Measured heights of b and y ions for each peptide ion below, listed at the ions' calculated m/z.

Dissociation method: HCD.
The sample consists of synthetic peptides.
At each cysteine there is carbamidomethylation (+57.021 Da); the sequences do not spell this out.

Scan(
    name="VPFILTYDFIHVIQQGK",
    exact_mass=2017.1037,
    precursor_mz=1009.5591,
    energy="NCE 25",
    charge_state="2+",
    mass=np.array([332.193,344.197,457.281,460.251,570.365,573.336,671.413,672.404,781.422,809.463,837.964,911.499,949.503,960.025,1069.615,1184.642,1347.706,1445.783,1448.753,1558.867,1561.837]),
    RelativeIntensity=np.array([40.0,60.0,80.0,60.0,60.0,60.0,20.0,40.0,20.0,60.0,20.0,20.0,40.0,80.0,40.0,60.0,80.0,20.0,100.0,40.0,80.0]),
    ion=["y3","b3","b4","y4","b5","y5","b6","y6","y13 2+","y7","y14 2+","y15 2+","b8","y16 2+","y9","y10","y11","b12","y12","b13","y13"]
)

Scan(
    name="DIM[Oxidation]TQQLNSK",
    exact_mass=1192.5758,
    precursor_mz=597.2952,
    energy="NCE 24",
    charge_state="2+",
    mass=np.array([147.113,229.118,234.145,348.188,376.154,461.272,483.240,539.782,589.330,717.389,818.437,965.472]),
    RelativeIntensity=np.array([25.0,31.0,22.0,35.0,38.0,21.0,100.0,8.0,27.0,32.0,87.0,64.0]),
    ion=["y1","b2","y2","y3","b3","y4","y8 2+","y9 2+","y5","y6","y7","y8"]
)

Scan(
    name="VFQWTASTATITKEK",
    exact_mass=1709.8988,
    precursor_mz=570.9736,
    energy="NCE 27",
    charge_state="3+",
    mass=np.array([147.113,247.144,276.155,360.219,375.203,395.737,404.250,446.261,489.777,505.298,525.295,561.282,575.819,618.382,662.330,668.859,719.430,732.888,790.467,806.422,891.515,978.547,1049.584,1150.631,1336.711]),
    RelativeIntensity=np.array([10.9,44.6,6.5,4.3,21.7,4.3,3.3,4.3,7.6,15.2,14.1,4.3,32.6,8.7,2.2,100.0,17.4,94.6,12.0,53.3,8.7,15.2,16.3,15.2,3.3]),
    ion=["y1","b2","y2","y6 2+","b3","y7 2+","y3","y8 2+","y9 2+","y4","y10 2+","b4","y11 2+","y5","b5","y12 2+","y6","y13 2+","y7","y14 2+","y8","y9","y10","y11","y12"]
)

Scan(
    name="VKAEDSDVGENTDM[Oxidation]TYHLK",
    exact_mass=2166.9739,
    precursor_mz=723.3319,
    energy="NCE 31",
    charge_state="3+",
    mass=np.array([147.113,228.171,260.197,299.208,373.172,397.256,404.705,462.218,512.742,543.277,560.319,569.763,623.283,630.309,634.285,661.367,662.796,712.330,745.336,808.402,813.359,844.405,901.426,923.429,935.394,970.913,1024.477,1030.469,1034.960,1138.520,1144.512,1324.584]),
    RelativeIntensity=np.array([50.0,55.6,44.4,11.1,11.1,61.1,16.7,16.7,22.2,27.8,38.9,33.3,11.1,16.7,22.2,50.0,16.7,27.8,100.0,50.0,11.1,55.6,44.4,83.3,11.1,66.7,50.0,55.6,11.1,44.4,22.2,55.6]),
    ion=["y1","b2","y2","b3","b7 2+","y3","y6 2+","y7 2+","y8 2+","b5","y4","y9 2+","b12 2+","b6","y10 2+","y5","y11 2+","y12 2+","b7","y6","y14 2+","b8","b9","y7","y16 2+","y17 2+","y8","b10","y18 2+","y9","b11","y11"]
)

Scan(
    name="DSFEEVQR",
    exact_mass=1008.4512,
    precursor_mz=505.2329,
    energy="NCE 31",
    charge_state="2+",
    mass=np.array([175.119,203.066,303.178,350.135,402.246,404.203,479.177,531.289,608.220,660.331,807.400]),
    RelativeIntensity=np.array([16.0,15.0,16.0,3.0,32.0,8.0,2.0,80.0,1.0,100.0,43.0]),
    ion=["y1","b2","y2","b3","y3","y6 2+","b4","y4","b5","y5","y6"]
)

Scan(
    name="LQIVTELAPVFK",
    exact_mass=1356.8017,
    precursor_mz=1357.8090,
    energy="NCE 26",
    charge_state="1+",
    mass=np.array([242.150,294.181,355.234,454.302,490.302,561.340,674.424,684.393,797.477,803.466,868.514,904.514,965.567,1003.582,1064.635,1116.666,1211.703]),
    RelativeIntensity=np.array([3.0,4.0,4.0,4.0,100.0,32.0,13.0,12.0,13.0,7.0,40.0,10.0,2.0,5.0,5.0,3.0,3.0]),
    ion=["b2","y2","b3","b4","y4","y5","y6","b6","b7","y7","b8","y8","b9","y9","b10","y10","b11"]
)

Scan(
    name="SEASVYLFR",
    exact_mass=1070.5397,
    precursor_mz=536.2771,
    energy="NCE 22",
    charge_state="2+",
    mass=np.array([175.119,217.082,288.119,322.187,349.205,375.151,428.240,435.271,474.219,492.761,598.335,637.283,697.403,750.367,784.435,855.472]),
    RelativeIntensity=np.array([4.0,100.0,33.0,12.0,2.0,12.0,7.0,15.0,7.0,2.0,65.0,2.0,24.0,1.0,50.0,97.0]),
    ion=["y1","b2","b3","y2","y5 2+","b4","y7 2+","y3","b5","y8 2+","y4","b6","y5","b7","y6","y7"]
)